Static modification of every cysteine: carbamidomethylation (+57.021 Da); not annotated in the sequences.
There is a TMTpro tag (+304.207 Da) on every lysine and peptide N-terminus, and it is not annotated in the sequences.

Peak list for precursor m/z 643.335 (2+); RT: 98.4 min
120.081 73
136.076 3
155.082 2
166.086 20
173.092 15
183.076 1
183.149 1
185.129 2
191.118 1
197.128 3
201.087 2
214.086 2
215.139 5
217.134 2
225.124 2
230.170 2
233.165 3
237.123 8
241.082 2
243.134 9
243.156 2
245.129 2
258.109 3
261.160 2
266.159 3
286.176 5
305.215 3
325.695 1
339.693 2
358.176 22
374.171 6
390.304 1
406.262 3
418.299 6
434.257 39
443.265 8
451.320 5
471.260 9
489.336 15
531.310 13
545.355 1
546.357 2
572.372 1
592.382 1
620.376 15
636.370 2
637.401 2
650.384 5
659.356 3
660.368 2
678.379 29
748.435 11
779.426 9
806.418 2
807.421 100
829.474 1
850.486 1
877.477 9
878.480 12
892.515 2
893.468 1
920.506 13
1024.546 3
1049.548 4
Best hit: EPFELEAF
Assignment confidence: near certain
PTMs: only the fixed ones; Chemical formula: C55[13C]7H89N9[15N]2O18; Monoisotopic mass: 1284.6563 Da; Share of listed intensity explained: 68%; Bond coverage: 7 of 7; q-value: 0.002; Observed mass: 1284.655 Da
Assigned peaks:
- b4, 807.421
- imm F, 120.081
- b1, 434.257
- b3, 678.379
- y1, 166.086
- int EA-CO, 173.092
- b2, 531.310
- b5, 920.506
- int EL, 243.134
- a4, 779.426
- y2, 237.123
- int PFE, 374.171
- a3, 650.384
- int EL-CO, 215.139
- b6, 1049.548
- intact tag, 305.215
- a1, 406.262
- a5, 892.515
- int EA, 201.087
- b3-H2O, 660.368
- int EL-H2O, 225.124
- int PF, 245.129
- int PF-CO, 217.134
- int EA-H2O, 183.076

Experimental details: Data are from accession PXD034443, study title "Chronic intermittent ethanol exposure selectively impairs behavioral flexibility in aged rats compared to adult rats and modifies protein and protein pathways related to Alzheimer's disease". The sample material stems from Rattus norvegicus. Sample details: material: hippocampus; time: young adult (8 weeks old at start); tmt mix: ethanol gavage and water gavage rats; fraction: 14. Digestion protease: trypsin. Acquisition instrument: Q Exactive HF.